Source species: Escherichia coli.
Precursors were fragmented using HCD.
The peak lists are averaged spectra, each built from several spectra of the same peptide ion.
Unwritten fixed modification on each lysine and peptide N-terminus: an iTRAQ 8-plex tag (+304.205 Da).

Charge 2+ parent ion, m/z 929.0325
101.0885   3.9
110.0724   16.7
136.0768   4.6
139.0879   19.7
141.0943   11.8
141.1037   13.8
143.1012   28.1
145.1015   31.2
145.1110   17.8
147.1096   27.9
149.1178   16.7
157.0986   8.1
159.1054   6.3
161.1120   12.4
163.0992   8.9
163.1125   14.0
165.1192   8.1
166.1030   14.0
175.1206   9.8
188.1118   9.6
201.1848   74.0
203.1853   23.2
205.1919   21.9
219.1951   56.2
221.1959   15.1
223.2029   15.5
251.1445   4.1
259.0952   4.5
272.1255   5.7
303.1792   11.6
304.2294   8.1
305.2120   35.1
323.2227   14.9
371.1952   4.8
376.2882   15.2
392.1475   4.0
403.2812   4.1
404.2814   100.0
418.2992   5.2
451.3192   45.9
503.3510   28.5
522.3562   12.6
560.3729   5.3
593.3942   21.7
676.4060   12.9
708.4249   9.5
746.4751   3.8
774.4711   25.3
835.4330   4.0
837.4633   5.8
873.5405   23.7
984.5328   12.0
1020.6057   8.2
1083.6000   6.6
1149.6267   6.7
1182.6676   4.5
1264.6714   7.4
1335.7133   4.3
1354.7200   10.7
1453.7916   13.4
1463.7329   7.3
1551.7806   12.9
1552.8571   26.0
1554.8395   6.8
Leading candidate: VVGDVVFEDAAK, 99%
Modifications: only the fixed ones
Monoisotopic mass: 1856.0505 Da
Backbone bonds with an ion: 11 of 11
Protein match: Bifunctional protein FolD (folD, P24186)
Position in protein: 240-251
Residues the ladder does not order: none
Ion assignments: {"451.3192": "y1+", "522.3562": "y2+", "593.3942": "y3+", "708.4249": "y4+", "837.4633": "y5+", "984.5328": "y6+", "1083.6000": "y7+", "1182.6676": "y8+", "1354.7200": "y10+", "1453.7916": "y11+", "404.2814": "b1+", "503.3510": "b2+", "560.3729": "b3+", "774.4711": "b5+", "873.5405": "b6+", "1020.6057": "b7+", "1264.6714": "b9+", "1335.7133": "b10+", "376.2882": "a1+", "746.4751": "a5+", "272.1255": "internal VGD", "371.1952": "internal VGDV", "392.1475": "internal FED", "305.2120": "cleaved tag"}